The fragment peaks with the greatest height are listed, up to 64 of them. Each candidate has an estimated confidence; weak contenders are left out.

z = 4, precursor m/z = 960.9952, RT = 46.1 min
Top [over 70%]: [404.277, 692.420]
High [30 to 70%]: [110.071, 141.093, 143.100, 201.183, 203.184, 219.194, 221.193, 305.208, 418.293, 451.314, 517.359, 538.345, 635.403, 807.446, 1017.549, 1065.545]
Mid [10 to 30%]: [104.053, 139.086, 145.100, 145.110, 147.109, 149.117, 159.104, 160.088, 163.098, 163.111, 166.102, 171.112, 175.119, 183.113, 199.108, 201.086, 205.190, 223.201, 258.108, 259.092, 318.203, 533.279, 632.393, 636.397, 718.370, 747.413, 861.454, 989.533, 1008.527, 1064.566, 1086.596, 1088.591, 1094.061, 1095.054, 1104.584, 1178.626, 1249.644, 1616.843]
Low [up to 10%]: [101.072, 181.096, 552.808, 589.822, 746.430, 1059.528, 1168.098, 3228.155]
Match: [+304.2054]-VIN[+0.9840]DNFGLAEGLMTTVHSMTATQPTVDGPSK[+304.2054]
P(correct): 0.95
Competing matches: -
Modifications: an iTRAQ 8-plex tag on the N-terminus, deamidation on N3 and an iTRAQ 8-plex tag on K31; Theoretical neutral mass: 3839.9535 Da; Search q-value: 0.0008; From protein: Glyceraldehyde-3-phosphate dehydrogenase (MAE_34890, B0JMM6); Location: 166-196; Neutral mass: 3839.952 Da; Stretches of unproven order: A9-H17, S18-Q23, P24-V26
Assigned peaks:
104.053 immonium M
110.071 immonium H
171.112 GL internal
181.096 PT-H2O internal
199.108 PT internal
201.086 AE internal
258.108 AEG internal
305.208 whole tag
318.203 y3++
404.277 b1
451.314 y1
517.359 b2
538.345 y2
552.808 y8++
632.393 b3
635.403 y3
692.420 y4
747.413 b4
807.446 y5
861.454 b5
1008.527 b6
1059.528 b17++
1065.545 b7
1086.596 y8-H2O
1178.626 b8

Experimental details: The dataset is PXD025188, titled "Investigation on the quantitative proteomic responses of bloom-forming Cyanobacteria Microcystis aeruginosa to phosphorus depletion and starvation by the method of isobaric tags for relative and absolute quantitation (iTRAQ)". This one is from Microcystis aeruginosa. The sample: strain: FACHB-905; material: cells; medium: BG-11 with varied phosphorus; time: 7 days; mixed conditions: phosphorus 5.4 mg/L (2 replicates), 0.054 mg/L (3 replicates), 0 mg/L (3 replicates); fraction: SCX fraction 6. Protease used: trypsin. Instrument and fragmentation method: Q Exactive HF, HCD.